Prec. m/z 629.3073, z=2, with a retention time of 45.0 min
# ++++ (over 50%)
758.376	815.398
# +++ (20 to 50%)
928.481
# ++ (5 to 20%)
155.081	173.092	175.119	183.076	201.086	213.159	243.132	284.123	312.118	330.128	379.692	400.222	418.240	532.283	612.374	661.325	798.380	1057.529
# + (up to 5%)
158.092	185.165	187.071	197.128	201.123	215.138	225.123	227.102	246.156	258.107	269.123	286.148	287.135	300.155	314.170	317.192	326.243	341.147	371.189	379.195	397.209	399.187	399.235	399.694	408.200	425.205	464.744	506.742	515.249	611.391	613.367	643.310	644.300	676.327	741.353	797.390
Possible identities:
1. EAELGPENTAAR, probability 0.99
Molecular formula: C51H84N16O21 | Calculated monoisotopic mass: 1256.5997 Da | Cleavages seen: 10 of 11 | Neutral mass: 1256.600 Da | Order not shown by the fragments: E1-A2
Identified fragments:
155.081  GP internal
158.092  y1-NH3
173.092  a2
175.119  y1
183.076  b2-H2O
201.086  b2
215.138  EL-CO internal
225.123  EL-H2O internal
227.102  PE internal
243.132  EL internal
246.156  y2
269.123  NTA-H2O internal
284.123  GPE internal
287.135  NTA internal
300.155  ELG internal
312.118  b3-H2O
314.170  AEL internal
317.192  y3
330.128  b3
341.147  PEN internal
371.189  AELG internal
379.692  y7 2+
397.209  ELGP internal
399.694  y8-NH3 2+
408.200  y8 2+
418.240  y4
425.205  b4-H2O
464.744  y9 2+
532.283  y5
643.310  y6-H2O
644.300  y6-NH3
661.325  y6
741.353  y7-NH3
758.376  y7
797.390  y8-H2O
798.380  y8-NH3
815.398  y8
928.481  y9
1057.529  y10

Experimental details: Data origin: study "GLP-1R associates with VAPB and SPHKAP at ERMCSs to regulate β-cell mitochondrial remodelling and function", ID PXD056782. Sample from Rattus norvegicus. Experimental condition: material: beta cell line (insulinoma cells); extract: anti-FLAG co-immunoprecipitate, on-bead tryptic digest. The proteins were cleaved with trypsin. Run on Q Exactive, fragmented with HCD.